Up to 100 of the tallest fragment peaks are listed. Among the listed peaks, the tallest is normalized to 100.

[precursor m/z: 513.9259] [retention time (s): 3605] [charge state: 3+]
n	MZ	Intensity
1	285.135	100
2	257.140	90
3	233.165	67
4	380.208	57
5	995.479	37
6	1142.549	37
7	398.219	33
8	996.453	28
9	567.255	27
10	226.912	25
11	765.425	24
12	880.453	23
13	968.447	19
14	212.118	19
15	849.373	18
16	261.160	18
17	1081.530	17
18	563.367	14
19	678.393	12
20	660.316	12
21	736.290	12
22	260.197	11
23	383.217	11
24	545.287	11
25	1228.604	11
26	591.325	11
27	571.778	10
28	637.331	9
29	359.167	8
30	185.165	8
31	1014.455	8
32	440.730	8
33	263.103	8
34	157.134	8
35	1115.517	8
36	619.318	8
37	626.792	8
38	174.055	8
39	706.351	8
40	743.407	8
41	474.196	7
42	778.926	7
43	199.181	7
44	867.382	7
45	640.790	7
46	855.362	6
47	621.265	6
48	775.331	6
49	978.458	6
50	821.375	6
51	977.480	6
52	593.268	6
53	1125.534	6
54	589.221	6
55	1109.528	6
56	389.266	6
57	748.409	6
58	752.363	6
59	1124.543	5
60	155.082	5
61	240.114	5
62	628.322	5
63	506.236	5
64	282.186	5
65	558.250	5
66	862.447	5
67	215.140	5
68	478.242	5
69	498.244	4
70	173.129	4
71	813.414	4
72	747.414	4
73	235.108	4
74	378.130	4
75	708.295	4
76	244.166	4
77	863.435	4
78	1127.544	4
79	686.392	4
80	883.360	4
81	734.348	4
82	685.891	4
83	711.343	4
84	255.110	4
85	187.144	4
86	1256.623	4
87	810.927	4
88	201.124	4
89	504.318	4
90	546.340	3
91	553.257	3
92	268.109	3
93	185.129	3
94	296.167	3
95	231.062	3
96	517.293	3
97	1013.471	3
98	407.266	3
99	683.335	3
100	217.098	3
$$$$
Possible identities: {"RAVSMDN(deam)N(deam)SKFLR": "fairly high, 95%", "RAVSMDN(deam)SN(deam)KFLR": "very low, 5%"}
Modified residues: deamidation on N7 and deamidation on N8
Calculated mass: 1538.7511 Da
Share of listed intensity explained: 16%
Bond coverage: 6 of 12
Neutral mass: 1538.756 Da
Stretches of unproven order: R1-M5, N8-S9, L12-R13
Fragment matches (top candidate):
282.186 y4²⁺
383.217 y6²⁺
440.730 y7²⁺
498.244 y8²⁺
517.293 a5
545.287 b5
546.340 y4-NH3
553.257 b10²⁺
563.367 y4
626.792 b11²⁺
660.316 b6
747.414 y6-H2O
765.425 y6
862.447 y7-H2O
863.435 y7-NH3
880.453 y7
978.458 y8-NH3
995.479 y8

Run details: The peptides come from proteins digested with trypsin. These are HCD spectra acquired on Orbitrap Exploris 480.